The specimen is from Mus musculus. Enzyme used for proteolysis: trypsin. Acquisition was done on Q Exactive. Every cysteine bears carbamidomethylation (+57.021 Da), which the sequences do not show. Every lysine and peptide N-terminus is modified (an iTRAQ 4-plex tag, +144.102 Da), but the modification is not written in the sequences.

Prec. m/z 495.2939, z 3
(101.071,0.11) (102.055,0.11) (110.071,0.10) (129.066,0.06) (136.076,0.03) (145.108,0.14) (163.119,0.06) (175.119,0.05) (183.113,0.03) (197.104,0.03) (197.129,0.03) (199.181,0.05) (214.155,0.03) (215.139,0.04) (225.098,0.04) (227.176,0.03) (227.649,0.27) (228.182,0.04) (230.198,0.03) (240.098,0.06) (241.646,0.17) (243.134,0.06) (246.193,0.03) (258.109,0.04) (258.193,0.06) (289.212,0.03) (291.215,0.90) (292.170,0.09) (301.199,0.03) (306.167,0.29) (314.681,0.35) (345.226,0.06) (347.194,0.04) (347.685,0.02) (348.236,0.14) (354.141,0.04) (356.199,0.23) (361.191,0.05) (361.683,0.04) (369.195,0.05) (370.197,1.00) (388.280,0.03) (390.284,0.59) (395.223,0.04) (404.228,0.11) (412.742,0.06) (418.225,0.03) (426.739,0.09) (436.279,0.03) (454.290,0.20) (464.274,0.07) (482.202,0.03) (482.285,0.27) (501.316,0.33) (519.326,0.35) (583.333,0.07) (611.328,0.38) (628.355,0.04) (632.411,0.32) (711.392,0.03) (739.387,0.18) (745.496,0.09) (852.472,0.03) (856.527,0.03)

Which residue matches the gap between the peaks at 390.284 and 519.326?
The distance between the peaks is 129.042, which fits the residue mass of glutamate (E), 129.043.

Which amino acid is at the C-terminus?
K, that is, lysine.

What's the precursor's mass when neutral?
1482.860 Da, the result of (m/z minus 1.00728) times 3.

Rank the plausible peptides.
{"LSHEQLLEVK": 0.99}

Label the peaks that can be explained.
{"370.197": "b5++", "291.215": "y1", "390.284": "y2", "611.328": "b4", "519.326": "y3", "501.316": "y3-H2O", "632.411": "y4", "306.167": "b4++", "482.285": "b3", "454.290": "a3", "739.387": "b5", "241.646": "b3++", "145.108": "intact tag", "101.071": "Imm-Q", "102.055": "Imm-E", "110.071": "Imm-H", "745.496": "y5", "426.739": "b6++", "583.333": "a4", "464.274": "b3-H2O", "345.226": "b2", "243.134": "int(LE)", "240.098": "int(EQ-H2O)", "258.193": "b1", "361.191": "b5-H2O++", "199.181": "int(LL-CO)", "215.139": "int(LE-CO)", "258.109": "int(EQ)", "225.098": "int(SH)", "354.141": "int(SHE)", "361.683": "b5-NH3++", "227.176": "int(LL)", "852.472": "b6", "711.392": "a5", "856.527": "y6-NH3", "418.225": "b6-NH3++", "230.198": "a1", "482.202": "int(SHEQ)", "197.104": "int(SH-CO)"}

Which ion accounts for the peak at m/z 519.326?
m/z 519.326 is assigned as y3, that is, the last 3 residues (EVK), charge 1+.

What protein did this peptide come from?
Hexokinase-2 (Hk2, O08528), residues 479 to 488.